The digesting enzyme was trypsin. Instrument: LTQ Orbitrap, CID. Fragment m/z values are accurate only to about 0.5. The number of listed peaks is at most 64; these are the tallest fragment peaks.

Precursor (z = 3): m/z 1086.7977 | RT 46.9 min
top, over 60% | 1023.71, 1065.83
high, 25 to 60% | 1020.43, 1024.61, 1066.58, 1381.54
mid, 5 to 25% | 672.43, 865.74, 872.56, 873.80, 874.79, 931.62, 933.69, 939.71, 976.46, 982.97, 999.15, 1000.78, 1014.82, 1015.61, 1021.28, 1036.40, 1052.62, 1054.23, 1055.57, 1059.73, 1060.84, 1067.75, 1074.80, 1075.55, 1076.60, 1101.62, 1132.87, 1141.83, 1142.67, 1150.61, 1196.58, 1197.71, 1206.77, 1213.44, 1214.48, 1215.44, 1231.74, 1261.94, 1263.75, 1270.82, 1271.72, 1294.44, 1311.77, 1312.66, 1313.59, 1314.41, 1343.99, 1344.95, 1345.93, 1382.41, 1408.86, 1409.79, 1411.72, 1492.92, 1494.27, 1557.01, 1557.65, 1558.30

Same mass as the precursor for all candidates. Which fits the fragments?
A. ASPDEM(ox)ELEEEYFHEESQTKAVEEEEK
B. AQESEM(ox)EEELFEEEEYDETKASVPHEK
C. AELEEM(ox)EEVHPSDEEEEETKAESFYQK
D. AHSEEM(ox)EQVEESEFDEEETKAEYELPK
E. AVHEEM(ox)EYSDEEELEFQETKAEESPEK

C, sequence AELEEM(ox)EEVHPSDEEEEETKAESFYQK.

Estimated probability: 99%
Ions assigned:
y_5 672.43
y_7 872.56
y_9 1101.62
y_14^2 873.80
y_15^2 931.62
y_17^2 1023.71
y_19^2 1141.83
y_21^2 1270.82
y_23^2 1408.86
y_25^3 1020.43
b_10 1213.44
b_22^2 1294.44
b_25^2 1492.92
b_26^2 1557.01
b_10 isotope 1214.48